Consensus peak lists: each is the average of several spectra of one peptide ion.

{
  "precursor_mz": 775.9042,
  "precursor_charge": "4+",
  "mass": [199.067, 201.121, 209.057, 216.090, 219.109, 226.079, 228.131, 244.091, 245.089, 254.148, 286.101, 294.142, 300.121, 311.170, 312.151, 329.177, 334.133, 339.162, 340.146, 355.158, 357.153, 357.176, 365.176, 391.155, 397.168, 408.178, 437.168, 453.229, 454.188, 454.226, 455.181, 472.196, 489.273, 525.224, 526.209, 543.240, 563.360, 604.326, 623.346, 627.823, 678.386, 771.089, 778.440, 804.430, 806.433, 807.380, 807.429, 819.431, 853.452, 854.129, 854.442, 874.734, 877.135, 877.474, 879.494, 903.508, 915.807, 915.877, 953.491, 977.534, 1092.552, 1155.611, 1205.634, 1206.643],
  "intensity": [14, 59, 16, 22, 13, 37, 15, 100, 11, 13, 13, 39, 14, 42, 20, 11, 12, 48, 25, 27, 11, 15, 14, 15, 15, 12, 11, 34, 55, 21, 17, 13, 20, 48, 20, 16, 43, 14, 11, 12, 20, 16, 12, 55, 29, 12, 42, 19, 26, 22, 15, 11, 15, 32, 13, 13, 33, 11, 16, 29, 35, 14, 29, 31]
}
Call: ENIDAFTSTPRPLPQEVLDGIEDLFKR, 0.90
Modifications: none
Matched intensity: 61%
Bonds covered: 12 of 26
What each peak is: 216.090 is a2, 219.109 is int. AF, 226.079 is b2-H2O, 228.131 is int. NI, 244.091 is b2, 329.177 is a3, 334.133 is int. DAF, 339.162 is b3-H2O, 340.146 is b3-NH3, 355.158 is int. PQE, 357.176 is b3, 454.188 is b4-H2O, 454.226 is int. PQEV, 455.181 is b4-NH3, 472.196 is b4, 489.273 is y8^2, 525.224 is b5-H2O, 526.209 is b5-NH3, 543.240 is b5, 563.360 is y4, 678.386 is y5, 804.430 is y21^3, 807.429 is y6, 853.452 is y22^3, 877.135 is y23^3, 877.474 is y15-H2O^2, 903.508 is y7-NH3, 977.534 is y8, 1092.552 is y9, 1155.611 is y20^2, 1205.634 is y10, 1206.643 is y10 iso1

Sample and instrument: Source species: Zea mays. The method of fragmentation was CID.